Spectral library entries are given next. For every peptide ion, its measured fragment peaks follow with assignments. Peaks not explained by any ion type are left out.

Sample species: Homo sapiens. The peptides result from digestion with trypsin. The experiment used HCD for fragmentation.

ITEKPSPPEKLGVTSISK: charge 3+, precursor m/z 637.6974
129.102(1.000) y1-H2O
130.086(0.092) y1-NH3
147.113(0.145) y1
171.113(0.051) internal-LG
185.092(0.070) internal-PS
187.144(0.212) a2
197.128(0.146) b2-H2O
203.102(0.050) internal-TE-CO
215.139(0.113) b2
216.134(0.075) y2-H2O
231.097(0.053) internal-TE
234.145(0.405) y2
240.134(0.396) internal-EK-H2O
258.145(0.082) internal-EK
326.170(0.127) b3-H2O
345.176(0.044) internal-GVTS
347.228(0.073) y3
355.197(0.062) internal-EKP
359.191(0.086) internal-TEK
434.259(0.059) y4
452.250(0.144) internal-PPEK
535.309(0.125) y5
579.840(0.112) y11²⁺
619.361(0.068) y12-H2O²⁺
628.366(0.721) y12²⁺
656.363(0.088) b6
691.398(0.367) y7
720.408(0.190) y14²⁺
784.453(0.065) y15²⁺
804.483(0.259) y8
899.502(0.068) y17²⁺
932.577(0.071) y9
979.507(0.086) b9
1061.626(0.057) y10
1158.671(0.121) y11
1255.724(0.120) y12
1439.809(0.072) y14
Assignment confidence: 99%